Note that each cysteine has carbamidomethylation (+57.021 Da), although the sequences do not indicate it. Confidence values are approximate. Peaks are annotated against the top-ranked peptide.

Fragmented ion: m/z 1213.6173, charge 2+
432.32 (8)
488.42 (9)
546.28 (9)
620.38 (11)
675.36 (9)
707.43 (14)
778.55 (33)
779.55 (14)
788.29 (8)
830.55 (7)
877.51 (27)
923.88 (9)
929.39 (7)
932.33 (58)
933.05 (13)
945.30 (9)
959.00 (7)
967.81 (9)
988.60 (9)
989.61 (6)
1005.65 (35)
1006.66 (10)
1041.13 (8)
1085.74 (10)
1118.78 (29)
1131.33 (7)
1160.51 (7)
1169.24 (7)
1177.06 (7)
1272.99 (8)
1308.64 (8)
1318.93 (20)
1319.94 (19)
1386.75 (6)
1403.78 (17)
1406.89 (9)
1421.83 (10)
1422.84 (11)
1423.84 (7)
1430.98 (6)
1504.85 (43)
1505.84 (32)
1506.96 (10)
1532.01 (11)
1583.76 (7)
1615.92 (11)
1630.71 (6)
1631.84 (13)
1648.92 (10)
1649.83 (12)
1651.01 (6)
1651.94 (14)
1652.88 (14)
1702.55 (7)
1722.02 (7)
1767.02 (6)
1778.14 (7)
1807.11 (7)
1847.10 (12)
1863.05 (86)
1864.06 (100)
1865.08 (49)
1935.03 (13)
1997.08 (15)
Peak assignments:
mz,ion
432.32,y4
620.38,y6
707.43,y7
778.55,y8
877.51,y9
1005.65,y10
1118.78,y11
1318.93,y13
1504.85,y15
1651.94,y16
1863.05,y18
932.33,y18++
967.81,y19++
1041.13,y20++
1308.64,b12
1421.83,b13
1648.92,b15
1807.11,b17
988.60,y10-NH3
546.28,b5-H2O
1403.78,b13-H2O
1631.84,b15-NH3
779.55,y8 isotope
989.61,y10-NH3 isotope
1006.66,y10 isotope
1319.94,y13 isotope
1422.84,b13 isotope
1505.84,y15 isotope
1649.83,b15 isotope
1652.88,y16 isotope
Proposed peptides:
- MLTFAPNFGEEALQVASGMALTK | good
Chemical formula: C108H172N26O33S2
Precursor mass error: +7.4 ppm
Explained intensity: 59%
From protein: Pyruvate dehydrogenase E1 component subunit alpha (pdhA, Q601D7)
Protein's organism: Mesomycoplasma hyopneumoniae
Order not fixed by the main ion series: M1-T3, P6-N7, G9-E10, E11-A12, G18-M19, A20-K23

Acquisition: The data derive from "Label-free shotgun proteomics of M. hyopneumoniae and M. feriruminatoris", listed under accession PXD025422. Species in the dataset: Mesomycoplasma hyopneumoniae 232 and Mycoplasma feriruminatoris. Conditions of this sample: strain: 232; material: cells; medium: Hayflick medium without glucose with 0.5% sodium pyruvate; time: 48 h growth. The digesting enzyme was trypsin. The fragmentation method was CID, and the measurements were made on LTQ Orbitrap Velos. The fragment scans are low resolution (about ±0.5 m/z).